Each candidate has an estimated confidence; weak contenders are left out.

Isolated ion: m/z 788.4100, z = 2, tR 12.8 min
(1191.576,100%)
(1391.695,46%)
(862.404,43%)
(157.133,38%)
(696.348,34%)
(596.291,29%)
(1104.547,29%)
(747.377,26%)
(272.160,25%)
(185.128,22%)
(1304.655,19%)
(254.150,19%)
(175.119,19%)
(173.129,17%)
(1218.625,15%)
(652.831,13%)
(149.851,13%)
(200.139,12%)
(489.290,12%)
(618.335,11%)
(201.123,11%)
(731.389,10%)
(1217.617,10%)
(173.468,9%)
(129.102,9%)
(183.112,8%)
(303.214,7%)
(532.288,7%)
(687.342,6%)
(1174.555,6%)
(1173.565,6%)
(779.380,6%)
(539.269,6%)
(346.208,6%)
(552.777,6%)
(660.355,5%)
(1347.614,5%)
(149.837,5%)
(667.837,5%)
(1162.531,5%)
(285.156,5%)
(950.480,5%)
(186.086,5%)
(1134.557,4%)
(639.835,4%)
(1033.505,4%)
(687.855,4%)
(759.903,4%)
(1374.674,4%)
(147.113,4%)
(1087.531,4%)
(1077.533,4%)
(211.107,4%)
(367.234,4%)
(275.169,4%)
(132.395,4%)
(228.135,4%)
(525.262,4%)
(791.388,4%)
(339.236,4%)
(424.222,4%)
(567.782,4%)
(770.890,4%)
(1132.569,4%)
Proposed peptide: AISISK[GG]DEEWKR - confident, 99%
Theoretical neutral mass: 1574.8053 Da; Intensity explained: 73%; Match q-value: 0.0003
Identified fragments: y1 at 175.119, y2 at 303.214, y3 at 489.290, y4 at 618.335, y5 at 747.377, y6 at 862.404, y7 at 1104.547, y7^2+ at 552.777, y8 at 1191.576, y8^2+ at 596.291, y9 at 1304.655, y9^2+ at 652.831, y10 at 1391.695, y10^2+ at 696.348, b2 at 185.128, b3 at 272.160, b9 at 1087.531, y8-18 at 1173.565, y8-17 at 1174.555, y10-17 at 1374.674, y10-18^2+ at 687.342, b3-18 at 254.150, b4-18 at 367.234, a2 at 157.133, internal-IS-28 at 173.129, internal-IS-18 at 183.112, internal-IS at 201.123

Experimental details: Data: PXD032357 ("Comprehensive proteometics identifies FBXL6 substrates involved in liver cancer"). Source species: Mus musculus. Recorded for this sample: material: liver tissue; health: normal tissue. Enzyme: trypsin. Spectra were acquired by HCD fragmentation; the instrument was Orbitrap Fusion.